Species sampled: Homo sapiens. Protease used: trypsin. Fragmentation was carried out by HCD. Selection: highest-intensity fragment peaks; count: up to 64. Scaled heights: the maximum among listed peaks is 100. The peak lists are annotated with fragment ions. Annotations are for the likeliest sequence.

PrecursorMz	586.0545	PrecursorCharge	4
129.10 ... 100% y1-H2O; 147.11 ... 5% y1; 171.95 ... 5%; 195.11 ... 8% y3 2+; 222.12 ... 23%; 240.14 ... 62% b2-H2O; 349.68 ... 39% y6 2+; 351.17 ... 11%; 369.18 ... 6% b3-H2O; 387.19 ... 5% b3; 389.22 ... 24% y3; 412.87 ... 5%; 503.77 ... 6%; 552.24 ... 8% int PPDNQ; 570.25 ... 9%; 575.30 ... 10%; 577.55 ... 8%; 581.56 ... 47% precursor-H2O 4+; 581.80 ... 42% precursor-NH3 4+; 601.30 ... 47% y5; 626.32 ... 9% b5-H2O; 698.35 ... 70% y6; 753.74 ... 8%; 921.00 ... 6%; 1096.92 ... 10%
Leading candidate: EKEKEKEEEKVEKPPDNQK [fairly high, 90%]
Modified residues: none; Chemical formula: C99H165N27O38; Precursor error: +3.4 ppm; Matched intensity: 83%; Source protein: THO complex subunit 2 (THOC2, Q8NI27); Protein positions: 327-345